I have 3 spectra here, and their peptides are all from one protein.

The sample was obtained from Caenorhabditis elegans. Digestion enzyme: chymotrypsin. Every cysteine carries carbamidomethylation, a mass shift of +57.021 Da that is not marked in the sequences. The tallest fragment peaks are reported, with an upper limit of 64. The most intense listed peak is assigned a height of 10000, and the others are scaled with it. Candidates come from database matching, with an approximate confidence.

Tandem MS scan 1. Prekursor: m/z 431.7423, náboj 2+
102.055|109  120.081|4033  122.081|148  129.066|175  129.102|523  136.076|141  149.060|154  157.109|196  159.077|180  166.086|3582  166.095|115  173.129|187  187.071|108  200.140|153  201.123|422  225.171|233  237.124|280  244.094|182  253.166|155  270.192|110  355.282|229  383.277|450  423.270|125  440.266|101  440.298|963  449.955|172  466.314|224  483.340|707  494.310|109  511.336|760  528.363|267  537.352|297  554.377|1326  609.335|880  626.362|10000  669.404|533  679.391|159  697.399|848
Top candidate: RLLGADAF
Match confidence: 0.99
Also possible: nothing close
Fragment assignments: b(6) (626.36), imm. F (120.08), y(1) (166.09), b(4) (440.30), b(6)-NH3 (609.34), b(7) (697.40), b(5) (511.34), a(5) (483.34), a(7) (669.40), b(3) (383.28), y(2) (237.12), a(3) (355.28), GAD internal (244.09), AD-CO internal (159.08), GA internal (129.07), b(7)-H2O (679.39), b(2)-NH3 (253.17), b(4)-NH3 (423.27), b(2) (270.19), b(5)-NH3 (494.31), AD internal (187.07)

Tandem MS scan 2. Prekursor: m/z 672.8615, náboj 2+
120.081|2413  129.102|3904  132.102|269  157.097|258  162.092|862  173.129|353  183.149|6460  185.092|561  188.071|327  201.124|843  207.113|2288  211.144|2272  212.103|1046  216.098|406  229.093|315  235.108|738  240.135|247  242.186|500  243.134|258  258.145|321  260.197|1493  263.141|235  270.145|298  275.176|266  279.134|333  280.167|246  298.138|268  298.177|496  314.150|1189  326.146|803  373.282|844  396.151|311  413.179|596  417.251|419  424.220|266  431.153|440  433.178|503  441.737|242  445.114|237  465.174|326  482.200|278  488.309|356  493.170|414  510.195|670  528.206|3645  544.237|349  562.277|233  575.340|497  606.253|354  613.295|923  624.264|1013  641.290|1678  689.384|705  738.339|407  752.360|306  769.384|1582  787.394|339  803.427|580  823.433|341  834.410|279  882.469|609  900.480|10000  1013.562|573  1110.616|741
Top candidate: FSPLPNNSDLKL
Match confidence: 0.99
Also possible: nothing close
Fragment assignments: y(8) (900.48), PNNSD internal (528.21), imm. F (120.08), a(2) (207.11), PNNSDL internal (641.29), y(2) (260.20), b(3)-H2O (314.15), y(3) (373.28), PNN internal (326.15), y(10) (1110.62), b(2) (235.11), y(6) (689.38), y(8)-H2O (882.47), PNNS internal (413.18), y(7) (803.43), y(9) (1013.56), y(2)-H2O (242.19), y(5) (575.34), SPL internal (298.18), NNSD internal (431.15), y(4) (488.31), y(1) (132.10), SPL-H2O internal (280.17), y(8)-H2O^2+ (441.74)

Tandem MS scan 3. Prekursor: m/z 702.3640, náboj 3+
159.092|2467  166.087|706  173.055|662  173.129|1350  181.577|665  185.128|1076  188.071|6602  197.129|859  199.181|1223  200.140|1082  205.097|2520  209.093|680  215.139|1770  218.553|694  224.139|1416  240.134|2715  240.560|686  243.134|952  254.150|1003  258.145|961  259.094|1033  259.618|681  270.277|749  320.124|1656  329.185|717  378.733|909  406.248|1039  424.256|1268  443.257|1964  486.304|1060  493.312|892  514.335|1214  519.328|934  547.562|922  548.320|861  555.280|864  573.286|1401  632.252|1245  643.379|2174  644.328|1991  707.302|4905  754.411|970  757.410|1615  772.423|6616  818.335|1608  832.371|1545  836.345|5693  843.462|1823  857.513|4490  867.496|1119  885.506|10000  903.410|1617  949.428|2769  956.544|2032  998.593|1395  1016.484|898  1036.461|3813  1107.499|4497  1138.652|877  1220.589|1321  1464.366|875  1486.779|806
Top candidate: KAKSVEEILASLEKDGSDW
Match confidence: 0.99
Also possible: nothing close
Fragment assignments: b(8) (885.51), b(7) (772.42), y(7) (836.35), y(6) (707.30), y(10) (1107.50), a(8) (857.51), y(9) (1036.46), y(8) (949.43), EK-H2O internal (240.13), y(1) (205.10), imm. W (159.09), b(6) (643.38), b(8)^2+ (443.26), EI-CO internal (215.14), y(2) (320.12), y(7)-H2O (818.34), b(9) (998.59), y(11) (1220.59), b(5) (514.34), b(8)-H2O (867.50), b(2) (200.14), LA internal (185.13), EE internal (259.09), b(7)-H2O (754.41), EK internal (258.15), EI internal (243.13), b(11)-H2O (1138.65), DG internal (173.06)

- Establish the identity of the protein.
  3-hydroxyisobutyryl-CoA hydrolase, mitochondrial (hach-1, Q19278).

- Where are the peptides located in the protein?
  RLLGADAF (204-211), KAKSVEEILASLEKDGSDW (272-290), FSPLPNNSDLKL (375-386).

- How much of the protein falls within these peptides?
  39 of the 386 residues, or 10%.